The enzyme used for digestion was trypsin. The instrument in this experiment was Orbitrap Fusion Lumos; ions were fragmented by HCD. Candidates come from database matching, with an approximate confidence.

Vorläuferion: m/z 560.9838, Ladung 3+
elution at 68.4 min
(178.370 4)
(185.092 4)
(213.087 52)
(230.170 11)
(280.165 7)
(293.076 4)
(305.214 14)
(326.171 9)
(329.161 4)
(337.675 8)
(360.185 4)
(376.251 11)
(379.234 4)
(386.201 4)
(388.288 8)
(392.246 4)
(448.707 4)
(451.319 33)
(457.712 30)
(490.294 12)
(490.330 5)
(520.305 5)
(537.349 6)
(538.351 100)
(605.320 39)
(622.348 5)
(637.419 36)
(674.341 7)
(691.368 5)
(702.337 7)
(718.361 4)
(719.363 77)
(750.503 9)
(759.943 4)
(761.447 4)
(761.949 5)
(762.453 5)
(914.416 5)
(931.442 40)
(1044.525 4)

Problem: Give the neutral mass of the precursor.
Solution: 1679.930 Da, calculated as (m/z − 1.00728) × 3.

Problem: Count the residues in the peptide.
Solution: It contains 10 residues.

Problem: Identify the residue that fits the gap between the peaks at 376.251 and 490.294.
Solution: Taking the difference yields 114.043, in agreement with asparagine (N), residue mass 114.043.

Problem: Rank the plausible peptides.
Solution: [TMTpro]-ANDNPDLVSK[TMTpro]
ID confidence: high

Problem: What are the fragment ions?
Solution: y1 = 451.319, y2 = 538.351, y3 = 637.419, y4 = 750.503, b1 = 376.251, b2 = 490.294, b3 = 605.320, b4 = 719.363, b6 = 931.442, b7 = 1044.525, b4-NH3 = 702.337, b6-NH3 = 914.416, a4 = 691.368, internal PD-CO = 185.092, internal PD = 213.087, internal PDL = 326.171, whole tag = 305.214